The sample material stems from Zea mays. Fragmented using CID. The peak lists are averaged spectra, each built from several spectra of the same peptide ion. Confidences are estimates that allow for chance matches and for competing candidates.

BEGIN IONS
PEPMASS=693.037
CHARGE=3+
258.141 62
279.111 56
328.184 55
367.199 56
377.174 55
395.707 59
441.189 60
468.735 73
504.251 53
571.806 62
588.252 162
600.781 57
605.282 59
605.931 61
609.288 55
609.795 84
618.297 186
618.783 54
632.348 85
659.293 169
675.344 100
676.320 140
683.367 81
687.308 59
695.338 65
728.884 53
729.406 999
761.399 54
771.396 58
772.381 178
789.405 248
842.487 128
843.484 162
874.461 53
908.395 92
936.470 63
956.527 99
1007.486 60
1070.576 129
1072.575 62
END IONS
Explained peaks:
632.348,y6
729.406,y7
842.487,y8
956.527,y9
1070.576,y10
605.282,b5
676.320,b6
789.405,b7
936.470,b8
258.141,y2-H2O
441.189,b4-NH3
588.252,b5-NH3
659.293,b6-NH3
771.396,b7-H2O
772.381,b7-NH3
761.399,a7
328.184,int(VVE)
Possible peptides:
#1 QITDFALFANNLPSAVVEK [0.99]
Modifications: none
Molecular formula: C95H149N23O29
Calculated mass: 2076.0892 Da
Matched intensity: 62%
Cleavages seen: 9 of 18
Residues the ladder does not order: Q1-F5, S14-K19